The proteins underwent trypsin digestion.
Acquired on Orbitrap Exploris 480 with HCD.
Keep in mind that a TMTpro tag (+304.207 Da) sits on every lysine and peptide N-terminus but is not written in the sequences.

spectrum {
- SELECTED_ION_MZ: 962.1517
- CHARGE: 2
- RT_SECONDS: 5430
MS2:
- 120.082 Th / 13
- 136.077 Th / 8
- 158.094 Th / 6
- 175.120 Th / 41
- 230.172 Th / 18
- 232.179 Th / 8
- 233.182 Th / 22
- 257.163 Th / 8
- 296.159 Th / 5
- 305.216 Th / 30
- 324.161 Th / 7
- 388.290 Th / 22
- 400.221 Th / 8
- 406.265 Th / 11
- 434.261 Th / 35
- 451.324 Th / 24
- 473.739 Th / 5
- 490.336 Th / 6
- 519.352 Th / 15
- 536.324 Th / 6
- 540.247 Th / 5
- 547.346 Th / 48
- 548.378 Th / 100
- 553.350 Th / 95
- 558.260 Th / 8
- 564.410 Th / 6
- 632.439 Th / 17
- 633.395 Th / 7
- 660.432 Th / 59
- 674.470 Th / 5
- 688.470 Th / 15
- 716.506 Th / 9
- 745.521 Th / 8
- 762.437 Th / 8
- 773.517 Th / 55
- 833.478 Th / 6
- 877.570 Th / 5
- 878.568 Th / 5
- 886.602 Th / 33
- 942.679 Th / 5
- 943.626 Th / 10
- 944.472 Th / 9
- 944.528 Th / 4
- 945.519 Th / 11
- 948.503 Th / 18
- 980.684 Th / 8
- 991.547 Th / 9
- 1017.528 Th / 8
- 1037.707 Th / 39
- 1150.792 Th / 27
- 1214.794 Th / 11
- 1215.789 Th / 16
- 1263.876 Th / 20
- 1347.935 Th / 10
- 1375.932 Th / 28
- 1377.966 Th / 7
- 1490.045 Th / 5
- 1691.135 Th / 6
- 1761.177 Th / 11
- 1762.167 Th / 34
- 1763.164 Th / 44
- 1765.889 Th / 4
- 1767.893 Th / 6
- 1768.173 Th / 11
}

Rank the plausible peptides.
ELILLGKPK - firm, 99%

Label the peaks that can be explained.
305.216 cleaved tag; 406.265 a(1); 434.261 b(1); 451.324 y(1); 490.336 internal-GK; 519.352 y(4)^2+; 547.346 b(2); 548.378 y(2); 632.439 y(6)^2+; 660.432 b(3); 688.470 b(7)^2+; 716.506 internal-LLGK; 745.521 y(8)^2+; 773.517 b(4); 886.602 b(5); 943.626 b(6); 980.684 y(3); 1037.707 y(4); 1150.792 y(5); 1263.876 y(6); 1347.935 a(7); 1375.932 b(7); 1490.045 y(8)

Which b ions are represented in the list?
b1, b2, b3, b4, b5, b6 and b7.

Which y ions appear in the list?
y1, y2, y3, y4, y5, y6 and y8.